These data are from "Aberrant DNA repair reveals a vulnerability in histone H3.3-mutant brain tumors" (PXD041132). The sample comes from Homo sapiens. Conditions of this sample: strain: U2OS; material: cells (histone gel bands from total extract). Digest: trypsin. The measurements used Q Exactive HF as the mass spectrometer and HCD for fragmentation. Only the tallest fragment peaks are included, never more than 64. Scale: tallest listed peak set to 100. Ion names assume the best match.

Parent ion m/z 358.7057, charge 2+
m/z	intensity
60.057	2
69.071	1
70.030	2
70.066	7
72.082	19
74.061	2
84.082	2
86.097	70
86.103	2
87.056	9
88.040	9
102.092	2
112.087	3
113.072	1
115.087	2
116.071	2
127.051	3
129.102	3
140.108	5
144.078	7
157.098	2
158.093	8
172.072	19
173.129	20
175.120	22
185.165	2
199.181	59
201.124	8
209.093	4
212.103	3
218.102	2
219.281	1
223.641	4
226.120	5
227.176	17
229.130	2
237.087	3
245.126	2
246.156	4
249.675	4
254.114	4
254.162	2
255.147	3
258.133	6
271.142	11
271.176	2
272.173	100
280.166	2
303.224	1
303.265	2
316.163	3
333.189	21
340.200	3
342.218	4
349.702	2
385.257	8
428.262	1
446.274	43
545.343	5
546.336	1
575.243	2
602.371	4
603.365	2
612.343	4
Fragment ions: 175.120 (y1), 246.156 (y2), 333.189 (y3), 446.274 (y4), 223.641 (y4^2), 545.343 (y5), 602.371 (y6), 172.072 (b2), 271.142 (b3), 158.093 (y1-NH3), 229.130 (y2-NH3), 316.163 (y3-NH3), 428.262 (y4-H2O), 254.114 (b3-NH3), 87.056 (a1), 144.078 (a2), 349.702 (p-H2O^2), 129.102 (internal GV-CO), 157.098 (internal GV), 173.129 (internal IS-CO), 201.124 (internal IS), 72.082 (imm(V)), 86.097 (imm(L/I)), 112.087 (imm(R-NH3))
Sequences that fit:
1) NGVISAR	0.99
Modifications: none
Chemical formula: C29H53N11O10
Theoretical neutral mass: 715.3977 Da
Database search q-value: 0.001
Order taken from the database: none